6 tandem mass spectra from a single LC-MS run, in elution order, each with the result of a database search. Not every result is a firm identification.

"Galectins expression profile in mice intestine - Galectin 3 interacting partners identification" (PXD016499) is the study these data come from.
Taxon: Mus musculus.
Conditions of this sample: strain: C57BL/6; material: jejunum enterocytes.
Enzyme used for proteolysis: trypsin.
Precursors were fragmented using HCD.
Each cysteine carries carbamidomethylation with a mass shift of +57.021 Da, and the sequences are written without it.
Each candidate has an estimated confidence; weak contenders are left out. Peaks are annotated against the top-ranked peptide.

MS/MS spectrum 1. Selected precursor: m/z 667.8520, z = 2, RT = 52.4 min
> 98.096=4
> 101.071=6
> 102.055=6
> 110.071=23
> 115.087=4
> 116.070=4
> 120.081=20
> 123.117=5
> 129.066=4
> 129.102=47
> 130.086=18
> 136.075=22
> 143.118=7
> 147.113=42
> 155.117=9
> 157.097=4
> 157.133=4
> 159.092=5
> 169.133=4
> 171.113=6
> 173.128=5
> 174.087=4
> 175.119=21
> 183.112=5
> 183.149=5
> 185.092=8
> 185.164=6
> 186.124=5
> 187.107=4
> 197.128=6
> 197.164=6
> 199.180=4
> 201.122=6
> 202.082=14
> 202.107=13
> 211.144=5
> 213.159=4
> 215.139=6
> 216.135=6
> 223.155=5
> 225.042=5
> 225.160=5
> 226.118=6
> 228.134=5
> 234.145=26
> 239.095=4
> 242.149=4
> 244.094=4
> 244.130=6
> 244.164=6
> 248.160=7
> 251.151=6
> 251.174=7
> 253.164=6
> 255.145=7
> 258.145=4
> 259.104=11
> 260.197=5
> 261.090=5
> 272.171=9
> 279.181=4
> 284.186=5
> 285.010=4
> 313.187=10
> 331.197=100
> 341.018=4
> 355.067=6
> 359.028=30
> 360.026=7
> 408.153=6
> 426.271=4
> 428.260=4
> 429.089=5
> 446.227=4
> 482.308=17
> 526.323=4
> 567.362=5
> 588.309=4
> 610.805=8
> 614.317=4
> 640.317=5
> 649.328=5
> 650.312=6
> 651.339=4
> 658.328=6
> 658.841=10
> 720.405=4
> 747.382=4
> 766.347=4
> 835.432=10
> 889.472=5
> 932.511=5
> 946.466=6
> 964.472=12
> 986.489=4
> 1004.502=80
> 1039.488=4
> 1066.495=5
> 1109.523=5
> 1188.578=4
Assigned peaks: 102.055 -> immonium E, 129.102 -> y1-H2O, 130.086 -> y1-NH3, 136.075 -> immonium Y, 147.113 -> y1, 216.135 -> y2-H2O, 234.145 -> y2, 279.181 -> b2-NH3, 313.187 -> y3-H2O, 331.197 -> y3, 446.227 -> y4, 588.309 -> b4, 658.328 -> b5-NH3, 658.841 -> parent-H2O²⁺, 747.382 -> y7, 889.472 -> b7, 986.489 -> b8-H2O, 1004.502 -> b8, 1039.488 -> y9, 1188.578 -> b10
Sequence: [+26.0157]-IRYESLTDPSK [very likely]
Calculated monoisotopic mass: 1333.6878 Da | Backbone bonds with an ion: 6 of 10 | Measured neutral mass: 1333.689 Da

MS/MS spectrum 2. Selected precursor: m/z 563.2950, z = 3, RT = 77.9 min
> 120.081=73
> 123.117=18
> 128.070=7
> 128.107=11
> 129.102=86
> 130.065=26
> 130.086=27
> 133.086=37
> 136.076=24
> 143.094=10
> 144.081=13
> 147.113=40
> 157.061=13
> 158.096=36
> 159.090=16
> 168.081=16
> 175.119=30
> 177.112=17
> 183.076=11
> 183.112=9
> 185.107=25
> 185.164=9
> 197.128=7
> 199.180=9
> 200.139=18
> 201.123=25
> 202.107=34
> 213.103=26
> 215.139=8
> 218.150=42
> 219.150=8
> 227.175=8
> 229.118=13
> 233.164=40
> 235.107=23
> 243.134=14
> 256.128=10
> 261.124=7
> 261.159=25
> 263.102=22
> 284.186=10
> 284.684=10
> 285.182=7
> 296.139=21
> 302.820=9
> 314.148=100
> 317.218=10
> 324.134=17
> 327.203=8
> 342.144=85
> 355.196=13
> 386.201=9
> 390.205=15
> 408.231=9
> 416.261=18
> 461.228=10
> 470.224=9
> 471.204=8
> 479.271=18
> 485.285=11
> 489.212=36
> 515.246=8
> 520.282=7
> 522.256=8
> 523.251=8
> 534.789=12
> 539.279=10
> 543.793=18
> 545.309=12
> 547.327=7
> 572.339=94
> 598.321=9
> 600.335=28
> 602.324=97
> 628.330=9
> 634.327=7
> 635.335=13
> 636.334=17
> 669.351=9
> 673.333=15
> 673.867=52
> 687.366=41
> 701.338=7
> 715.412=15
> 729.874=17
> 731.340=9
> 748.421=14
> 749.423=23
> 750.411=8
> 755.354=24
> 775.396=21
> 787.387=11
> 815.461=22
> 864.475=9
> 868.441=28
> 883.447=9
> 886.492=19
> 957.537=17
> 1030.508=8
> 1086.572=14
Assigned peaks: 120.081 -> immonium F, 128.070 -> a1, 129.102 -> y1-H2O, 130.086 -> y1-NH3, 147.113 -> y1, 159.090 -> immonium W, 200.139 -> y2-H2O, 201.123 -> y2-NH3, 215.139 -> int. LE-CO, 218.150 -> y2, 233.164 -> int. FL-CO, 243.134 -> int. LE, 256.128 -> int. PSA, 261.159 -> int. FL, 314.148 -> a2, 317.218 -> y3, 324.134 -> b2-H2O, 342.144 -> b2, 355.196 -> int. PSAV, 386.201 -> int. AAKD, 390.205 -> int. FLE, 408.231 -> y8²⁺, 471.204 -> b3-H2O, 479.271 -> y10²⁺, 489.212 -> b3, 534.789 -> y11-H2O²⁺, 543.793 -> y11²⁺, 572.339 -> y6, 600.335 -> y12²⁺, 669.351 -> y7-H2O, 673.867 -> y13²⁺, 687.366 -> y7, 731.340 -> b5, 815.461 -> y8, 886.492 -> y9, 957.537 -> y10, 1086.572 -> y11
Sequence: [+26.0157]-EWFLEAAKDPSAVAK [very likely]
Calculated monoisotopic mass: 1686.8617 Da | Backbone bonds with an ion: 11 of 14 | Measured neutral mass: 1686.863 Da

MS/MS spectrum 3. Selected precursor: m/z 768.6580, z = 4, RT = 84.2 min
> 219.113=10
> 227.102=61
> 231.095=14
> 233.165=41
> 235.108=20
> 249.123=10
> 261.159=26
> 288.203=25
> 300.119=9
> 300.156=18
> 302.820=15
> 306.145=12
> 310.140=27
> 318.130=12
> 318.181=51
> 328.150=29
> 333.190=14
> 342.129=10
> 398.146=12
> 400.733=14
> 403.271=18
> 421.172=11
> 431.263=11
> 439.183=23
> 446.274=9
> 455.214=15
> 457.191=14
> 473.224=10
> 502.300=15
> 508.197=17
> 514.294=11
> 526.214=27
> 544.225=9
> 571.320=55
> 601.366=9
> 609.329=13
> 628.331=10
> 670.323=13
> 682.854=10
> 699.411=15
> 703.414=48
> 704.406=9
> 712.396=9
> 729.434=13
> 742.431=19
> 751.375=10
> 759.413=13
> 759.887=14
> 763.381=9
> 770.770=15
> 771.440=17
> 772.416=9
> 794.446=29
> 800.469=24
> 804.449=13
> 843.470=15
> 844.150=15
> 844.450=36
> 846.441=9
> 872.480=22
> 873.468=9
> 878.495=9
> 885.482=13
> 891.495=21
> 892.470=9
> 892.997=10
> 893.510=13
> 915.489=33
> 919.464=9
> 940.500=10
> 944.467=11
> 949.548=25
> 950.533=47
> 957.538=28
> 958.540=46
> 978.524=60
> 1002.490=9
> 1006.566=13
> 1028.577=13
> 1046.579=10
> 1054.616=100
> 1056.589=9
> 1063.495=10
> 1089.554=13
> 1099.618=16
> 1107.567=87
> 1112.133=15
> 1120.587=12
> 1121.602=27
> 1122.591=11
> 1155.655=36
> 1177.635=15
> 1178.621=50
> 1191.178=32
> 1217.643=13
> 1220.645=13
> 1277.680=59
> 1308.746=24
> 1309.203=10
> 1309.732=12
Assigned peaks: 227.102 -> b2, 288.203 -> y2, 300.119 -> int. SDP, 300.156 -> a3, 306.145 -> int. SFA, 310.140 -> b3-H2O, 318.130 -> int. TES, 328.150 -> b3, 400.733 -> y7²⁺, 421.172 -> int. FASD, 439.183 -> b4-H2O, 457.191 -> b4, 514.294 -> y4, 526.214 -> b5-H2O, 544.225 -> b5, 571.320 -> y5, 699.411 -> y6, 703.414 -> y19³⁺, 770.770 -> y21³⁺, 794.446 -> y22³⁺, 800.469 -> y7, 843.470 -> y23³⁺, 872.480 -> y24³⁺, 892.997 -> y16²⁺, 915.489 -> y8, 949.548 -> y17²⁺, 1028.577 -> y9, 1054.616 -> y19²⁺, 1099.618 -> y10, 1112.133 -> y20²⁺, 1155.655 -> y21²⁺, 1191.178 -> y22²⁺
Sequence: [+26.0157]-EATESFASDPILYRPVAVALDTKGPEIR [very likely]
Calculated monoisotopic mass: 3070.5975 Da | Backbone bonds with an ion: 18 of 27 | Measured neutral mass: 3070.603 Da

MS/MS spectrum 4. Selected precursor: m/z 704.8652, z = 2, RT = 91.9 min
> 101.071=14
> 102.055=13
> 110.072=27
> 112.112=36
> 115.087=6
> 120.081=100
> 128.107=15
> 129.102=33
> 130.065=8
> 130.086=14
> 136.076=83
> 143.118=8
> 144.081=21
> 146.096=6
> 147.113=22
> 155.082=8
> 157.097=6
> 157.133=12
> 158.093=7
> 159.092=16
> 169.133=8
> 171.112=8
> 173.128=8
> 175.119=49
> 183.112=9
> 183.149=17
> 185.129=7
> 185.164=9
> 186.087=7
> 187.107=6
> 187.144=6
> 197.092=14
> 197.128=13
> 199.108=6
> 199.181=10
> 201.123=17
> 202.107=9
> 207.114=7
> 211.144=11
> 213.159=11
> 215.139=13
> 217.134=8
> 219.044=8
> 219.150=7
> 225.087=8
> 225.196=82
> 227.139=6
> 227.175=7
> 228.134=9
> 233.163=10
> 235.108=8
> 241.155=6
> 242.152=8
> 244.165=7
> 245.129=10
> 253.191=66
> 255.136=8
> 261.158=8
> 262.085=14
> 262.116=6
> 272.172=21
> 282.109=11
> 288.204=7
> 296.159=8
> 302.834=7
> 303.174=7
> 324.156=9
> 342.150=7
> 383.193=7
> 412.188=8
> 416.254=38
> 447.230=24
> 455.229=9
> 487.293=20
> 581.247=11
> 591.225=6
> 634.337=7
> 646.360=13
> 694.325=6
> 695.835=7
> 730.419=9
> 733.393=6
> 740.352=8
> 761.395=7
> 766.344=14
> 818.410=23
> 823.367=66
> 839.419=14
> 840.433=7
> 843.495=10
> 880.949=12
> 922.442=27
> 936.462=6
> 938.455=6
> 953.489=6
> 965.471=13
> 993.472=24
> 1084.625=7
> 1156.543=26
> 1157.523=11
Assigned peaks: 112.112 -> a1, 120.081 -> immonium F, 129.102 -> int. VG-CO, 136.076 -> immonium Y, 143.118 -> int. AV-CO, 157.097 -> int. VG, 158.093 -> y1-NH3, 171.112 -> int. AV, 175.119 -> y1, 207.114 -> int. YA-CO, 225.196 -> a2, 228.134 -> int. AVG, 235.108 -> int. YA, 253.191 -> b2, 262.116 -> int. GGF, 412.188 -> y8²⁺, 416.254 -> b3, 447.230 -> y4, 487.293 -> b4, 766.344 -> y7, 823.367 -> y8, 922.442 -> y9, 993.472 -> y10, 1156.543 -> y11
Sequence: [+26.0157]-LLYAVGGFDGTNR [very likely]
Calculated monoisotopic mass: 1407.7147 Da | Backbone bonds with an ion: 7 of 12 | Measured neutral mass: 1407.716 Da

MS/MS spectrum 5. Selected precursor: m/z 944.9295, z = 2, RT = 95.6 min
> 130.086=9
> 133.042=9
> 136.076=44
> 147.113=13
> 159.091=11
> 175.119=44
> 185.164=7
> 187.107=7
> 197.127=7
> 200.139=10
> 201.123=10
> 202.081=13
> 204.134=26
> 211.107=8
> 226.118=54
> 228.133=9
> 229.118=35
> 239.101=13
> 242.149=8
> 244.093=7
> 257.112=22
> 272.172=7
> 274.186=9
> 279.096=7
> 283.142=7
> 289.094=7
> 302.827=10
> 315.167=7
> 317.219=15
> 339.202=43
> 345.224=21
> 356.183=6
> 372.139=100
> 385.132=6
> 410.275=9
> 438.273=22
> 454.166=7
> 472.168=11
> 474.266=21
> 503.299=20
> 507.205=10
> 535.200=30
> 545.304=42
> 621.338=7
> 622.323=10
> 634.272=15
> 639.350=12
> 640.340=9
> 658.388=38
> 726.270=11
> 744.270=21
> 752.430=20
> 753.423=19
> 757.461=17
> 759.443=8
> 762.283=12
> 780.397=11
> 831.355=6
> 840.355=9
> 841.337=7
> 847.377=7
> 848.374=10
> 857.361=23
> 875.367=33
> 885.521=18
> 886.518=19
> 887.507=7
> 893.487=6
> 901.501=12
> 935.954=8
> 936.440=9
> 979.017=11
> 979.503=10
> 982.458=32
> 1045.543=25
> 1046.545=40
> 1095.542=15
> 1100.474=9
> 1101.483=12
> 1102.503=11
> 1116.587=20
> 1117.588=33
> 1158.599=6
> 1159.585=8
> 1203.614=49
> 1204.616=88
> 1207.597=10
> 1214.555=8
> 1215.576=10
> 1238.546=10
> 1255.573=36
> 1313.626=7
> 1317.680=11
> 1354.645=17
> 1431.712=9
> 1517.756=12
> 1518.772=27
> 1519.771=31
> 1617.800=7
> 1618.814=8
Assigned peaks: 130.086 -> y1-NH3, 133.042 -> immonium C(cam), 136.076 -> immonium Y, 147.113 -> y1, 159.091 -> immonium W, 187.107 -> y2-NH3, 204.134 -> y2, 229.118 -> a2, 239.101 -> b2-H2O, 257.112 -> b2, 317.219 -> y3, 372.139 -> b3, 503.299 -> y4, 507.205 -> a4, 535.200 -> b4, 634.272 -> b5, 780.397 -> y6, 982.458 -> y8, 1095.542 -> y9, 1238.546 -> y10-NH3, 1255.573 -> y10, 1354.645 -> y11
Sequence: [+42.0106]-DVDYVCISDNYWLGK [very likely]
Calculated monoisotopic mass: 1887.8349 Da | Backbone bonds with an ion: 11 of 14 | Measured neutral mass: 1887.844 Da

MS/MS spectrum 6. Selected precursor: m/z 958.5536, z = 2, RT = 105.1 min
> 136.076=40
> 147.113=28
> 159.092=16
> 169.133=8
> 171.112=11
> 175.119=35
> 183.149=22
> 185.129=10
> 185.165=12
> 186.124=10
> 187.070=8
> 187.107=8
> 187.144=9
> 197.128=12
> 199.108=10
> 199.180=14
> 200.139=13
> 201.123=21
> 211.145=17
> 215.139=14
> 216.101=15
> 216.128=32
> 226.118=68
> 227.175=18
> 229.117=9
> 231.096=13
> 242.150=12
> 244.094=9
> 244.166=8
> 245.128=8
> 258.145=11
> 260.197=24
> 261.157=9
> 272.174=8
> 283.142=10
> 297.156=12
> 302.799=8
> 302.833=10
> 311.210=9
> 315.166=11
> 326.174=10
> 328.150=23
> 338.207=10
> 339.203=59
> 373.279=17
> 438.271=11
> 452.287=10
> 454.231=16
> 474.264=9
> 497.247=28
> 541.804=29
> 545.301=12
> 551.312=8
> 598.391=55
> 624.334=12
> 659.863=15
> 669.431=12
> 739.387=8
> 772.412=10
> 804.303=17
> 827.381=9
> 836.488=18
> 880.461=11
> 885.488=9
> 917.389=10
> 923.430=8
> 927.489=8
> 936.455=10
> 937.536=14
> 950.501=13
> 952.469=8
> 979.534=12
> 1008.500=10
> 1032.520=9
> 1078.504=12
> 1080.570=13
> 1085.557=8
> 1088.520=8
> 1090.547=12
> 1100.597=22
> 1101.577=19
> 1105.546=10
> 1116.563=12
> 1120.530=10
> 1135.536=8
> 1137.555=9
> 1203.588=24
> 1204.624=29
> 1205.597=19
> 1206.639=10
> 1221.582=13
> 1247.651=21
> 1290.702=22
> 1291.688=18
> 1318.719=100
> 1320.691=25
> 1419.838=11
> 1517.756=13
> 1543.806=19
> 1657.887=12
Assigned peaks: 136.076 -> immonium Y, 147.113 -> y1, 260.197 -> y2, 297.156 -> int. APQ, 339.203 -> int. PQL, 373.279 -> y3, 452.287 -> int. PQLL, 497.247 -> b5, 541.804 -> b10-H2O²⁺, 598.391 -> y5, 624.334 -> b11²⁺, 659.863 -> b12²⁺, 669.431 -> y6, 772.412 -> b14²⁺, 836.488 -> b8, 885.488 -> b16²⁺, 937.536 -> b9, 1100.597 -> b10, 1247.651 -> b11, 1318.719 -> b12, 1419.838 -> y12, 1543.806 -> b14
Sequence: [+26.0157]-RAGADIIITYFAPQLLK [toss-up]
Measured neutral mass: 1915.093 Da